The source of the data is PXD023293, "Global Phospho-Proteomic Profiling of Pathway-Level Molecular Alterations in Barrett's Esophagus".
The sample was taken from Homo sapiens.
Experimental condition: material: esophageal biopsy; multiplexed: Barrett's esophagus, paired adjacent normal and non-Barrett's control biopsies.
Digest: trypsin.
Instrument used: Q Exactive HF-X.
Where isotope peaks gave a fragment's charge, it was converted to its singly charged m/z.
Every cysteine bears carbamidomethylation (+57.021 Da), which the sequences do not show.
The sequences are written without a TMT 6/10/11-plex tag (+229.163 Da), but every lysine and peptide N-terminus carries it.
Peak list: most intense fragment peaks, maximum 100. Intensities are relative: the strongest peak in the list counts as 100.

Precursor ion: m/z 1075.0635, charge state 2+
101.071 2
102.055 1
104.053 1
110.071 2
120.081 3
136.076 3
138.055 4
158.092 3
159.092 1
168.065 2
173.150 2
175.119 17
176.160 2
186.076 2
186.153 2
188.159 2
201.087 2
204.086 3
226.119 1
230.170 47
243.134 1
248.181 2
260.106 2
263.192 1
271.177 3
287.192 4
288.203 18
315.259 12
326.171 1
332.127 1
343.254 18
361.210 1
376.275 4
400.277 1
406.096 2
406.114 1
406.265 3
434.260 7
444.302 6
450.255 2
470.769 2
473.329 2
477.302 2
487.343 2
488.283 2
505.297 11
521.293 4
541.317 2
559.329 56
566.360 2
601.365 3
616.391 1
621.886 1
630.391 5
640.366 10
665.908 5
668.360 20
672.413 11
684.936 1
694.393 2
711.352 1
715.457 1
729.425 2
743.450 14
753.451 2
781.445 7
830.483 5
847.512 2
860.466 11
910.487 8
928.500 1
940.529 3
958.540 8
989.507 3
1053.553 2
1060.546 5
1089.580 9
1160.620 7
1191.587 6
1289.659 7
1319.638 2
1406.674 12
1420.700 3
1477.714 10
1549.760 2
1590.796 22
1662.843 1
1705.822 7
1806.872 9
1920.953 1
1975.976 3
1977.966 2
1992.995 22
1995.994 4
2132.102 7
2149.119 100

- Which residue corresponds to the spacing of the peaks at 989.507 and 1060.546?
  Difference 71.039, in line with alanine (A) (residue mass 71.037).

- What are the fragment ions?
  m/z 175.119: y1 +R
m/z 288.203: y2 +L
m/z 488.283: y4 +AE
m/z 601.365: y5 +L
m/z 729.425: y6 +Q
m/z 860.466: y7 +M
m/z 989.507: y8 +E
m/z 1060.546: y9 +A
m/z 1191.587: y10 +M
m/z 1319.638: y11 +Q
m/z 1406.674: y12 +S
m/z 1477.714: y13 +A
m/z 1590.796: y14 +L
m/z 1705.822: y15 +D
m/z 1806.872: y16 +T
m/z 343.254: b1 +L
m/z 444.302: b2 +T
m/z 559.329: b3 +D
m/z 672.413: b4 +L
m/z 743.450: b5 +A
m/z 830.483: b6 +S
m/z 958.540: b7 +Q
m/z 1089.580: b8 +M
m/z 1160.620: b9 +A
m/z 1289.659: b10 +E
m/z 1420.700: b11 +M
m/z 158.092: y1-NH3
m/z 271.177: y2-NH3
m/z 541.317: b3-H2O
m/z 940.529: b7-H2O
m/z 315.259: a1
m/z 715.457: a5
m/z 2149.119: prec
m/z 201.087: AE internal
m/z 243.134: EL internal
m/z 260.106: QM internal
m/z 332.127: MAE internal
m/z 101.071: imm(Q)
m/z 102.055: imm(E)
m/z 104.053: imm(M)
m/z 230.170: cleaved tag

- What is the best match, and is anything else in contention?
  LTDLASQMAEMQLAELR
Assignment confidence: 0.99

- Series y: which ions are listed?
  y1, y2, y4, y5, y6, y7, y8, y9, y10, y11, y12, y13, y14, y15 and y16.

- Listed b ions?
  b1, b2, b3, b4, b5, b6, b7, b8, b9, b10 and b11.